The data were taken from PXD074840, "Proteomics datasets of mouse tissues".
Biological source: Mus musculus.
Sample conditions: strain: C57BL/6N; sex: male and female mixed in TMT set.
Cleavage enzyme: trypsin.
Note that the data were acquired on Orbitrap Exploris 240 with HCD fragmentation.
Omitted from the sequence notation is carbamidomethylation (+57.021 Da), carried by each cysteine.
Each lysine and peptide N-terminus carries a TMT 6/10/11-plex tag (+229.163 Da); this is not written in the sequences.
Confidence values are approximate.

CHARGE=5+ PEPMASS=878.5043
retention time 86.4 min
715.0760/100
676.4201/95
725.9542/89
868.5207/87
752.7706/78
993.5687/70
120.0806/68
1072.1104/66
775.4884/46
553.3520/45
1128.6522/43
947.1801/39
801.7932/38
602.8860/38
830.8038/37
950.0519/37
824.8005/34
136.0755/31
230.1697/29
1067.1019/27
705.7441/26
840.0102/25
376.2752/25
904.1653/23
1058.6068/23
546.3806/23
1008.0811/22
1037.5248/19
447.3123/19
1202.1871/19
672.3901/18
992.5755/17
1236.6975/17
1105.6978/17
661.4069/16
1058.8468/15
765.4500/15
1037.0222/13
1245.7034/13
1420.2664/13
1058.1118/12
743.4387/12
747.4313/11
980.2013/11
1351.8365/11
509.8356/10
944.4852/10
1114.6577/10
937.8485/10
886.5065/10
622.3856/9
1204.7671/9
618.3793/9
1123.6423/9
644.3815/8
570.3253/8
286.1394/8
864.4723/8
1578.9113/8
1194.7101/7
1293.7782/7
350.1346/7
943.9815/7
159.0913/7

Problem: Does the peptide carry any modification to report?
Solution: None.

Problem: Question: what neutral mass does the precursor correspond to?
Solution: Neutral mass: 4387.485 Da; formula: (m/z − 1.00728) × 5.

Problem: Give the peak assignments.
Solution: [(715.0760, "b14^3"), (676.4201, "y8^2"), (725.9542, "y9^2"), (868.5207, "y12^2"), (752.7706, "b15^3"), (993.5687, "y14^2"), (120.0806, "immonium F"), (1072.1104, "b14^2"), (775.4884, "y10^2"), (553.3520, "y6^2"), (1128.6522, "b15^2"), (947.1801, "b20^3"), (801.7932, "b16^3"), (602.8860, "y7^2"), (830.8038, "b17^3"), (950.0519, "y13^2"), (136.0755, "immonium Y"), (230.1697, "cleaved tag"), (1067.1019, "y15^2"), (840.0102, "y11^2"), (376.2752, "y1"), (904.1653, "b19^3"), (546.3806, "y3"), (1008.0811, "b13^2"), (447.3123, "y2"), (1202.1871, "b16^2"), (672.3901, "b13^3"), (1236.6975, "b17-18^2"), (1105.6978, "y6"), (661.4069, "y4"), (1245.7034, "b17^2"), (1420.2664, "b20^2"), (980.2013, "b21^3"), (1351.8365, "y8"), (509.8356, "y5^2"), (886.5065, "b6"), (622.3856, "b7^2"), (1204.7671, "y7"), (1123.6423, "y16^2"), (644.3815, "b4"), (286.1394, "int(GEV)"), (350.1346, "int(YGE)")]

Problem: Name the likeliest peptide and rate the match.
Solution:
- VSVEIEKPREELFQLFSYGEVVFVSKDVAK 99%

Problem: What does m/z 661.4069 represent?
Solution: The ion observed at m/z 661.4069 is y4. It represents the last 4 residues (DVAK), charge 1+.

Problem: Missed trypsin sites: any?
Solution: The count is 2, after R9 and K26.

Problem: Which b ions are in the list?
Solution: b4, b6, b7, b13, b14, b15, b16, b17, b19, b20 and b21.

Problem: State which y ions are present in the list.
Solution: y1, y2, y3, y4, y5, y6, y7, y8, y9, y10, y11, y12, y13, y14, y15 and y16.